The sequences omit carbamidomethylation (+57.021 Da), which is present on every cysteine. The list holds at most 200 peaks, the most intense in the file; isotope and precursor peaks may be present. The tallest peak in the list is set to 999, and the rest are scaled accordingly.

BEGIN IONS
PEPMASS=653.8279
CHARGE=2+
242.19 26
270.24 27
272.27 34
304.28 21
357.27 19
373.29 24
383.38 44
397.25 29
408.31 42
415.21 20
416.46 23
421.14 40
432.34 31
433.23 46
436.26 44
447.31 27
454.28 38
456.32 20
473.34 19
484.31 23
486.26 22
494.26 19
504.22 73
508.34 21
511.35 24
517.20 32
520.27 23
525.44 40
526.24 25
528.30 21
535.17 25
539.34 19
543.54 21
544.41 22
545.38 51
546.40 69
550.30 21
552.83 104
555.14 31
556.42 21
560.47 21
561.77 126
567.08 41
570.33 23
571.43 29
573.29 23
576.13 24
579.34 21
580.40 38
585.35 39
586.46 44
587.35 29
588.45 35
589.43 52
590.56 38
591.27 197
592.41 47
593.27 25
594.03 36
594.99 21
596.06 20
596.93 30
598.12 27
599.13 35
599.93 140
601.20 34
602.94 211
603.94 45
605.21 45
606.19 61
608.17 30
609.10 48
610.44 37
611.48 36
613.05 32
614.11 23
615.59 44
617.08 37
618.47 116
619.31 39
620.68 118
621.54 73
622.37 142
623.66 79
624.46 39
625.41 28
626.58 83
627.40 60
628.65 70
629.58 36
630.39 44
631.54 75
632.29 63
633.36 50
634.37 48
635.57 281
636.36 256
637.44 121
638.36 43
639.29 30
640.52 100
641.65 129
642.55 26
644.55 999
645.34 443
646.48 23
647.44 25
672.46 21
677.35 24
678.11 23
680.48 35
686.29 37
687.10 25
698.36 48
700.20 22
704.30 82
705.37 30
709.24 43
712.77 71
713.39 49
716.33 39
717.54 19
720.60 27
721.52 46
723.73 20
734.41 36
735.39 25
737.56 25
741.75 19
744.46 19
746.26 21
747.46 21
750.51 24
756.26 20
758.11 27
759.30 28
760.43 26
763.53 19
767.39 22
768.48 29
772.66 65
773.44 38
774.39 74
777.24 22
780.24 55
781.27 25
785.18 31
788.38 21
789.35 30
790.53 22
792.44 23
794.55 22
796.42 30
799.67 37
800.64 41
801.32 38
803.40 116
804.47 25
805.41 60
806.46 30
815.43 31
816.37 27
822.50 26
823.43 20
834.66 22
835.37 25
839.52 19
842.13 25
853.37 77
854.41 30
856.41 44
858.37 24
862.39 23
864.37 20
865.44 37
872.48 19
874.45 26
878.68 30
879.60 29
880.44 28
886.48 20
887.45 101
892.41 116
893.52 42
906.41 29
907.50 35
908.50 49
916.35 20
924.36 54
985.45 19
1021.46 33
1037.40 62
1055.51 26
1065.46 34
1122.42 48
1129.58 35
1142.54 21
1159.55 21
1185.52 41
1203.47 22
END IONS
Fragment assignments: [(433.23, "y3"), (504.22, "y4"), (591.27, "y5"), (704.30, "y6"), (805.41, "y7"), (892.41, "y8"), (1021.46, "y9"), (561.77, "y10++"), (716.33, "b7"), (803.40, "b8"), (552.83, "y10-H2O++"), (698.36, "b7-H2O"), (856.41, "b9-H2O"), (985.45, "b10-H2O"), (644.55, "precursor-H2O++"), (592.41, "y5 M+1"), (705.37, "y6 M+1"), (804.47, "b8 M+1"), (806.46, "y7 M+1"), (893.52, "y8 M+1")]
Rank 1: IATESTLSAEER [confident, 99%]
Modified residues: none
Formula: C53H91N15O23
Intensity explained: 23%
Bond coverage: 8 of 11
Measured neutral mass: 1305.641 Da
Order not shown by the fragments: I1-A2, E10-R12

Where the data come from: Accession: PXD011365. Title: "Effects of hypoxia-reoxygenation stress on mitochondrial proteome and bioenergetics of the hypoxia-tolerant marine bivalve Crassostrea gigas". Source organism: Magallana gigas. Conditions of this sample: material: gill mitochondria; extract: phosphoprotein-enriched mitochondrial proteins. Protease: trypsin. Low-resolution MS/MS; allow 0.5 m/z on fragment masses.